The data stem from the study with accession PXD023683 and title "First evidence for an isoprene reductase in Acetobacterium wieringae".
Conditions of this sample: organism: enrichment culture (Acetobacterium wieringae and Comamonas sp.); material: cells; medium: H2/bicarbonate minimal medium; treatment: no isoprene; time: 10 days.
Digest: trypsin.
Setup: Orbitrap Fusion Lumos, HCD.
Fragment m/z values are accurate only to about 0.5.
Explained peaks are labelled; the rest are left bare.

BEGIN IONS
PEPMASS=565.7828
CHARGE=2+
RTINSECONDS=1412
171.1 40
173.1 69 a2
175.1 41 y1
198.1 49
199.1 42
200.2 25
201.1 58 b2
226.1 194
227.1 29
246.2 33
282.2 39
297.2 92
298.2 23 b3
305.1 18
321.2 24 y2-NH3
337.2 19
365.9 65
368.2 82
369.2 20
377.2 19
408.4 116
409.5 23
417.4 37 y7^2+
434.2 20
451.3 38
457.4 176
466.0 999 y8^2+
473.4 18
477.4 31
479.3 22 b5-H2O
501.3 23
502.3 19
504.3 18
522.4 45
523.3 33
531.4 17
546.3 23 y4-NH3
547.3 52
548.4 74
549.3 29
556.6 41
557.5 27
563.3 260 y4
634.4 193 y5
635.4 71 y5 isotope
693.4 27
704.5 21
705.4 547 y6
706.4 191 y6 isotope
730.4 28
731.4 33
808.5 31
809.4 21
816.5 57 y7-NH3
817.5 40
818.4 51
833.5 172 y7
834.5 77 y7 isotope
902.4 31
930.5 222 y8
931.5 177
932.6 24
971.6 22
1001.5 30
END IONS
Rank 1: AEPQAAPQYR
Estimated confidence: 98%
Alternatives: none in contention
Molecular formula: C49H75N15O16
Error: -0.5 ppm
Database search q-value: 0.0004
Measured neutral mass: 1129.551 Da
Order taken from the database: A1-E2, P7-Y9